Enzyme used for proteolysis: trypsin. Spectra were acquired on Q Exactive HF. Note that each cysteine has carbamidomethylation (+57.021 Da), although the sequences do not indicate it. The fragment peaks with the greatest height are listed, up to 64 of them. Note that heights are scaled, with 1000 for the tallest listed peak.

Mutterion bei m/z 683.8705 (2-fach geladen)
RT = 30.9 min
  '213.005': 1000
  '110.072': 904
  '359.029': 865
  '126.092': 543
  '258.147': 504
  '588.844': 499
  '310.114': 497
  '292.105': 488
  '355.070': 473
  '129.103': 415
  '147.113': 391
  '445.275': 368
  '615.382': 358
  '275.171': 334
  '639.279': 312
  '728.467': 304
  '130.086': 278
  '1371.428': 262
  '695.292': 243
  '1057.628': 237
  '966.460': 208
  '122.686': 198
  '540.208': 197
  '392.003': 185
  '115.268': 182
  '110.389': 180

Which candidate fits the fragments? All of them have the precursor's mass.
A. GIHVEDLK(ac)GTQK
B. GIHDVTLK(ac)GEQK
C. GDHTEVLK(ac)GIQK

Answer: C
b and y ions matched in the spectrum: 2 for A, 2 for B and 9 for C.

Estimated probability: 99%
Marked peaks: 110.072 (imm(H)) | 126.092 (imm(K(ac)-NH3)) | 129.103 (y1-H2O) | 130.086 (y1-NH3) | 147.113 (y1) | 258.147 (y2-NH3) | 275.171 (y2) | 292.105 (b3-H2O) | 310.114 (b3) | 445.275 (y4) | 540.208 (b5) | 588.844 (y10-H2O²⁺) | 615.382 (y5) | 639.279 (b6) | 728.467 (y6) | 1057.628 (y9)